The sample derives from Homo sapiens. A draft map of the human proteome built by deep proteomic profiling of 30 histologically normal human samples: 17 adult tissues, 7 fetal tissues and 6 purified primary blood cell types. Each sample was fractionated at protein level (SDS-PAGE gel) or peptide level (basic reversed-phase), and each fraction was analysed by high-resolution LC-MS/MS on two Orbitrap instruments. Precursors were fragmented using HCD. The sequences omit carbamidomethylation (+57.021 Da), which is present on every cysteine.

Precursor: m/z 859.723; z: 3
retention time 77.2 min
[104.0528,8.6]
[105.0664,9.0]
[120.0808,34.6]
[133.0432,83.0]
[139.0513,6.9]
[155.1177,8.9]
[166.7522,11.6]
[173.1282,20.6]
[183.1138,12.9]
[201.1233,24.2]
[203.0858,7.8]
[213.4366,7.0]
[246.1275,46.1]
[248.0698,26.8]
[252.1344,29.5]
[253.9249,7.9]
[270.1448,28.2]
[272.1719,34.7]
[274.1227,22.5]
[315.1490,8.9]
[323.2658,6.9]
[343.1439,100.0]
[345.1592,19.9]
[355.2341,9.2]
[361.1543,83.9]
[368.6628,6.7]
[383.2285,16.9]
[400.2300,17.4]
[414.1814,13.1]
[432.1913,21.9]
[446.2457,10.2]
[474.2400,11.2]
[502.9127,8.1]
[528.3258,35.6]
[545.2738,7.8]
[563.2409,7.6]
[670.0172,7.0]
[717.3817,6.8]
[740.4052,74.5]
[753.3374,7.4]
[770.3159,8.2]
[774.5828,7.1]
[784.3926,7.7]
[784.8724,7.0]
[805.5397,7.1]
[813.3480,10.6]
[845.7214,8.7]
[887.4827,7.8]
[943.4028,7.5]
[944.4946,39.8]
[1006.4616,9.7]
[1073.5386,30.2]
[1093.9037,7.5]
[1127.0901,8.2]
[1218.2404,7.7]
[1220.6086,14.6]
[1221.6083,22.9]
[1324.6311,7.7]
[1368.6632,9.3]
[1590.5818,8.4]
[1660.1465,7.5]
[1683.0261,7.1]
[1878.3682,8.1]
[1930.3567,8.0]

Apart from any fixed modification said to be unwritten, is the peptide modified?
Nope.

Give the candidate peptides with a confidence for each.
* LSCIAMMCNEFFEGFPDKQPR (confidence 99%)

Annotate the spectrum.
104.0528 imm(M); 120.0808 imm(F); 133.0432 imm(C(cam)); 173.1282 a(2); 183.1138 b(2)-H2O; 201.1233 b(2); 203.0858 int. AM; 246.1275 int. CI-CO; 248.0698 int. SC; 272.1719 y(2); 274.1227 int. CI; 343.1439 b(3)-H2O; 345.1592 int. CIA; 361.1543 b(3); 400.2300 y(3); 432.1913 int. SCIA; 446.2457 a(4); 474.2400 b(4); 528.3258 y(4); 545.2738 b(5); 740.4052 y(6); 944.4946 y(8); 1073.5386 y(9); 1220.6086 y(10)

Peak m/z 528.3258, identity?
It is y(4) at m/z 528.3258: the last 4 residues (KQPR), charge 1+.

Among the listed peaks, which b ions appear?
b2, b3, b4 and b5.

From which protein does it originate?
Protein S100-A4 (S100A4, P26447), residues 79 to 99.

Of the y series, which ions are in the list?
y2, y3, y4, y6, y8, y9 and y10.